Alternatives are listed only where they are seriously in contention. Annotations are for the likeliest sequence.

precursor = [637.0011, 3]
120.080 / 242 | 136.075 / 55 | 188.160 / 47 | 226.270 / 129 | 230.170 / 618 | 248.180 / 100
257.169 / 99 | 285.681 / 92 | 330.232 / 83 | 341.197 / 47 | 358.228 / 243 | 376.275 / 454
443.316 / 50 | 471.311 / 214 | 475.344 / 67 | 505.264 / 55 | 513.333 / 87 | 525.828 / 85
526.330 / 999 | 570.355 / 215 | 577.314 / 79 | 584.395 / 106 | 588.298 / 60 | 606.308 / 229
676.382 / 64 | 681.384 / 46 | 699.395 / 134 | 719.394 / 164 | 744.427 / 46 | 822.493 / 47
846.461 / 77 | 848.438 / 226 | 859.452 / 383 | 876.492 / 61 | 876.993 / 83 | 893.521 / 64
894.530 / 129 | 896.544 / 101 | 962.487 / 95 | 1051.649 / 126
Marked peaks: 120.080 imm. F; 230.170 tag ion; 257.169 y2(2+); 285.681 y3(2+); 341.197 y4-H2O(2+); 376.275 y1; 505.264 b3; 513.333 y2; 570.355 y3; 588.298 b4-H2O; 606.308 b4; 681.384 y4-H2O; 699.395 y4; 719.394 b5; 846.461 y5; 848.438 b6; 962.487 b7
Assignment: [+229.1629]-SMGTLENTFEGHK[+229.1629]
Estimated confidence: high, 99%
Mods: a TMT 6/10/11-plex tag on the N-terminus and a TMT 6/10/11-plex tag on K13; Elemental formula: C77[13C]8H135N19[15N]2O26S; Monoisotopic mass: 1907.9817 Da; Error: -0.1 ppm; Matched intensity: 47%; Protein match: Mis18-binding protein 1 (MIS18BP1, Q6P0N0); Precursor neutral mass: 1907.981 Da; Stretches of unproven order: S1-G3

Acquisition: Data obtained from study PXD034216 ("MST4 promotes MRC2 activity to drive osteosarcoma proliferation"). The sample under study is from Homo sapiens. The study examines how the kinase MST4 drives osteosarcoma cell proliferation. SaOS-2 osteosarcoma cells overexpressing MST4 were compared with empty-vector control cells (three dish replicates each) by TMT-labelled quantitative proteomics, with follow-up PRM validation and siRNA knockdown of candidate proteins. Recorded for this sample: strain: SaOS-2; material: osteosarcoma cells; tmt mix: MST4 overexpression and empty vector control, three replicates each. Proteins were proteolysed with trypsin. Peptides were fragmented with HCD and the spectra were recorded on Orbitrap Fusion.